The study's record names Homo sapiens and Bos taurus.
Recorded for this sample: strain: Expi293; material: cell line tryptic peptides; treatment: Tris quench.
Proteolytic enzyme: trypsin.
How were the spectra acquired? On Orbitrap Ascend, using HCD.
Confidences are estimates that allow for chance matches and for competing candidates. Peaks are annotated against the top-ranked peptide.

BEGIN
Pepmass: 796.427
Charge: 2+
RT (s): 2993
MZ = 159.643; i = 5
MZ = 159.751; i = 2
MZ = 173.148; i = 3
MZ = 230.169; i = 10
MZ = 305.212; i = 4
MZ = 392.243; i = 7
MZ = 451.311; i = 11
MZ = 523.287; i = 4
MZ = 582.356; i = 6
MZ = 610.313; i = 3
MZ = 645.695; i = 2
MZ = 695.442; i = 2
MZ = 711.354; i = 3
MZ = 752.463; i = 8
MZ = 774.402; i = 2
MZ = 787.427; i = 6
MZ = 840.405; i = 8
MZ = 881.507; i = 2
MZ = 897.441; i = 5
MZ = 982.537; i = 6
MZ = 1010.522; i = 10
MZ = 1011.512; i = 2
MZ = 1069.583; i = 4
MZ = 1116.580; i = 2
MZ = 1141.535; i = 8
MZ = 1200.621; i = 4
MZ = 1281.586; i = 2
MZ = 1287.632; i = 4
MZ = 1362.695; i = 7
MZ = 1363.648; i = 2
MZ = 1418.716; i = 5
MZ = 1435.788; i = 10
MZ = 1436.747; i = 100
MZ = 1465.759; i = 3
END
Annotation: y1 = 451.31, b7 = 1010.52, b8 = 1141.54, y4 = 752.46, b5 = 840.41, b1 = 392.24, y2 = 582.36, prec-H2O++ = 787.43, y6 = 982.54, b6 = 897.44, b2 = 523.29, y7 = 1069.58, intact tag = 305.21, y8 = 1200.62, b3 = 610.31, b4 = 711.35, y5 = 881.51, y3 = 695.44
Best match: [TMTpro]-SMSTEGLMK[TMTpro]
Reliability: 99%
Molecular formula: C55[13C]14H120N12[15N]4O21S2; Calculated monoisotopic mass: 1590.8606 Da; Cleavages seen: 8 of 8; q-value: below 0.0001; Observed mass: 1590.839 Da; Order not fixed by the main ion series: none